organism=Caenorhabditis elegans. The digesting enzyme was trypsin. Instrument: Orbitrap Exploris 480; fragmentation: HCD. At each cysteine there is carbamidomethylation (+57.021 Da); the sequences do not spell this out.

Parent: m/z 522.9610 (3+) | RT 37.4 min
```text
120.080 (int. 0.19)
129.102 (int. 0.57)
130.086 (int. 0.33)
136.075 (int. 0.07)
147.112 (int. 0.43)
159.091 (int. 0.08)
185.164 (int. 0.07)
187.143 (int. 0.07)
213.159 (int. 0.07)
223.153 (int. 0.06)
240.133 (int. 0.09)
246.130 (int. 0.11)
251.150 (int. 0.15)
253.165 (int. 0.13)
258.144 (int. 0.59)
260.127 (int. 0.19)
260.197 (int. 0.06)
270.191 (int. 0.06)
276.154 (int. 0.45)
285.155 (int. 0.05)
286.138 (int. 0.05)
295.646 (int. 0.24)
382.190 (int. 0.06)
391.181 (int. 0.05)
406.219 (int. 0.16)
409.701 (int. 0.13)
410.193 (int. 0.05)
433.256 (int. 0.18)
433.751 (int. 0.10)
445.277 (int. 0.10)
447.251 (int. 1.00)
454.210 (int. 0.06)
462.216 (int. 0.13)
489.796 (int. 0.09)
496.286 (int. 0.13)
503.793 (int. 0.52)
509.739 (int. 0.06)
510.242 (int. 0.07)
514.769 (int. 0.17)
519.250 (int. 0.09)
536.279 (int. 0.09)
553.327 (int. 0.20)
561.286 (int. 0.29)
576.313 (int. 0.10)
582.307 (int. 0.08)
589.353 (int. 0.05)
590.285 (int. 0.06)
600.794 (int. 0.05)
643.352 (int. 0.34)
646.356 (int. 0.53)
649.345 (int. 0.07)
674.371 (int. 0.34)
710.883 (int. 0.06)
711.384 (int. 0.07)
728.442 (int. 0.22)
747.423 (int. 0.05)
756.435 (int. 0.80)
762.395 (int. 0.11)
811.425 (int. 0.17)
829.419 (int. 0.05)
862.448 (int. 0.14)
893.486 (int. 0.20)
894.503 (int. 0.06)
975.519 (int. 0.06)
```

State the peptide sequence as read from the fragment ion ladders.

The precursor m/z of 522.9610 at charge 3+ translates to a neutral mass of 1565.861 Da.

y ions in order from the C-terminus, measured from water plus a proton (19.018):
y1 147.112: +128.094 = K
y2 276.154: +129.042 = E
y3 391.181: +115.027 = D
y4 462.216: +71.035 = A
y5 561.286: +99.070 = V
y6 674.371: +113.085 = L/I
y7 811.425: +137.054 = H
Final y -> MH+: 755.44 = a gap (residues unknown)

b ions: N-terminus first, starting mass one proton (1.007):
b2 270.191: +269.184 = a gap consistent with L/I + R
b4 496.286: +226.095 = a gap consistent with E + P
b5 643.352: +147.066 = F
b6 756.435: +113.083 = L/I
b7 893.486: +137.051 = H

That gives [269.184][226.095]FLHLVADEK; these steps do not settle the rest. Read L as L or I.

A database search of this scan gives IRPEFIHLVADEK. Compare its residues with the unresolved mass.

269.184 = IR (calculated 269.185)
226.095 = PE (calculated 226.095)
Total: 1565.857 Da calculated, 1565.861 Da from the precursor.

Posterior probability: 99%
Peak identities: imm(F) (120.080); y(1)-H2O (129.102); y(1)-NH3 (130.086); y(1) (147.112); int(LV-CO) (185.164); int(LV) (213.159); int(IH-CO) (223.153); b(4)-NH3++ (240.133); int(IH) (251.150); b(2)-NH3 (253.165); y(2)-H2O (258.144); b(2) (270.191); y(2) (276.154); int(VAD) (286.138); y(3) (391.181); y(7)++ (406.219); b(7)++ (447.251); y(4) (462.216); b(4) (496.286); b(8)++ (503.793); b(9)++ (553.327); y(5) (561.286); b(5) (643.352); b(11)++ (646.356); y(11)++ (649.345); y(6) (674.371); b(12)++ (710.883); b(12)++ isotope (711.384); a(6) (728.442); b(6) (756.435); y(7) (811.425); b(7) (893.486)